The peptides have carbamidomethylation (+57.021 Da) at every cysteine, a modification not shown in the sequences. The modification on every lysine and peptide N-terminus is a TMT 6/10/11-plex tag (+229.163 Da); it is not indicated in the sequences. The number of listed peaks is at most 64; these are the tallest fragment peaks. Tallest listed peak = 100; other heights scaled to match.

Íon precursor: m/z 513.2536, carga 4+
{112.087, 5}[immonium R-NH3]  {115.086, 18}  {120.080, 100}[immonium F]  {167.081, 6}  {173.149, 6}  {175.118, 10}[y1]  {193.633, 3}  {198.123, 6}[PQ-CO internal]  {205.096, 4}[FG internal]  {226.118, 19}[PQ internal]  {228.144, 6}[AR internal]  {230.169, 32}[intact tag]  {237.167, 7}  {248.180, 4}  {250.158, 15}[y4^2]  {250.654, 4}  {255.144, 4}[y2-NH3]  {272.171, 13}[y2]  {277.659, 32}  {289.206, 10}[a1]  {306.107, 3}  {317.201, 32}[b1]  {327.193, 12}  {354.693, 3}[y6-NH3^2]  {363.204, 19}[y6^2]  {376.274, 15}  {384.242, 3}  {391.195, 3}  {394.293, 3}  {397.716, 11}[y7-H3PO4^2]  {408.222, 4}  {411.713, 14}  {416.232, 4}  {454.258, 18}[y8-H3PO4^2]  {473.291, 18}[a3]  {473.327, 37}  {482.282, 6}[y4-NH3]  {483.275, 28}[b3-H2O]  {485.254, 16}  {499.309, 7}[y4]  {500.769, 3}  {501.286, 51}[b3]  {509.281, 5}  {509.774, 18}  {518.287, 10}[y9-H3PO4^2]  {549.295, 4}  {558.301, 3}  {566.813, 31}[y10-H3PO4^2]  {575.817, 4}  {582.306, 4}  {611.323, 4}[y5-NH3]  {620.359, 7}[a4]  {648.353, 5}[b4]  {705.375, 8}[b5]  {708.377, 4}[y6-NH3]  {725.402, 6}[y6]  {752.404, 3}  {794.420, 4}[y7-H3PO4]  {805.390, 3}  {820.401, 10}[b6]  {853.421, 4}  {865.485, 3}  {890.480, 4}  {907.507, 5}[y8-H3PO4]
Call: SPSFGDPQLS(ph)PEARPR
Estimated confidence: near certain, 99%
Modifications: phosphorylation on S10 | Formula: C83[13C]4H138N24[15N]O30P | Share of listed intensity explained: 67% | Backbone bonds with an ion: 9 of 15 | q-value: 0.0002 | Protein's organism: Homo sapiens | Residues whose order the peaks leave open: P2-S3, P7-S10, P11-E12, A13-R14

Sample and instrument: Species sampled: Homo sapiens. Tryptic phosphopeptides enriched by Fe(III)-IMAC, TMT 10-plex labeled, mixed, high pH C18 fractionated; nano LC-MS/MS on Q Exactive, MS2-based TMT quantitation. The sample: material: biliary tract cancer cells; strain: KKU-100; time: 15 min; extract: Fe(III)-IMAC phosphopeptide enrichment. The proteins had been digested by trypsin. Data were collected on Q Exactive.